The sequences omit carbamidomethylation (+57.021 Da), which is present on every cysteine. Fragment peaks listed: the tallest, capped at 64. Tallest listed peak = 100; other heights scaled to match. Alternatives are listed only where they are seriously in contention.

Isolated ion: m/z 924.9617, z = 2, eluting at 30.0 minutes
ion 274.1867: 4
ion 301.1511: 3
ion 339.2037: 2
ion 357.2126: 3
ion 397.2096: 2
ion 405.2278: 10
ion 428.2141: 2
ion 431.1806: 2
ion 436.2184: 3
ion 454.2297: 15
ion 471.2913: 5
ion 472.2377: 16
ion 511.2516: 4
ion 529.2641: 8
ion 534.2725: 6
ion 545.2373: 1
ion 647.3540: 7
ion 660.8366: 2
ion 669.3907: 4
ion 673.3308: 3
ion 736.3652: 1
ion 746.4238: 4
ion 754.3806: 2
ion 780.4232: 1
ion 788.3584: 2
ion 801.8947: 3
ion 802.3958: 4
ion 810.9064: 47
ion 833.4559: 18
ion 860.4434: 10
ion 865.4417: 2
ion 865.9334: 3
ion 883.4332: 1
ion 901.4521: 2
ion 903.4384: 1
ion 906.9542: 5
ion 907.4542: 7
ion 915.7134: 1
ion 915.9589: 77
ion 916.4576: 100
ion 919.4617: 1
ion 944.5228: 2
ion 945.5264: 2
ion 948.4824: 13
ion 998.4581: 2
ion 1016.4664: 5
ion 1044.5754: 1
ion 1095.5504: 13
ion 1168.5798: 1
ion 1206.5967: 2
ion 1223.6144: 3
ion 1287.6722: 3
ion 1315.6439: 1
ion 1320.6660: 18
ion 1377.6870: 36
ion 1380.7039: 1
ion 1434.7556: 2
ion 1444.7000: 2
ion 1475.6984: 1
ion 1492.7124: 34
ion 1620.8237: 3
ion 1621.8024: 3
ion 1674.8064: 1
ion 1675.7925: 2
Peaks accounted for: 274.1867 is y2, 301.1511 is KDG internal, 339.2037 is b3-H2O, 357.2126 is b3, 405.2278 is y3, 454.2297 is b4-H2O, 472.2377 is b4, 511.2516 is b5-H2O, 529.2641 is b5, 534.2725 is y4, 647.3540 is y5, 660.8366 is y11(2+), 736.3652 is b7-H2O, 746.4238 is y6, 754.3806 is b7, 801.8947 is y14-H2O(2+), 802.3958 is y14-NH3(2+), 810.9064 is y14(2+), 833.4559 is y7, 860.4434 is y15(2+), 883.4332 is b8-H2O, 901.4521 is b8, 915.9589 is parent-H2O(2+), 916.4576 is parent-NH3(2+), 948.4824 is y8, 998.4581 is b9-H2O, 1016.4664 is b9, 1095.5504 is y9, 1206.5967 is y10-NH3, 1223.6144 is y10, 1315.6439 is b12, 1320.6660 is y11, 1377.6870 is y12, 1444.7000 is b13, 1475.6984 is y13-NH3, 1492.7124 is y13, 1620.8237 is y14, 1674.8064 is b15
Proposed sequence: EVKDGPQFDSVLEMVR (very high)
Molecular formula: C80H129N21O27S | Bond coverage: 15 of 15 | Protein: Biotin synthase (bioB, Q1DCV9) | Residues: 130-145 | Neutral mass: 1847.909 Da

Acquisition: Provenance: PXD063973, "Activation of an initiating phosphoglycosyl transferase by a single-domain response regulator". Material from Myxococcus xanthus DK 1622 was analysed. Digestion: trypsin. These are HCD spectra acquired on Orbitrap Exploris 480.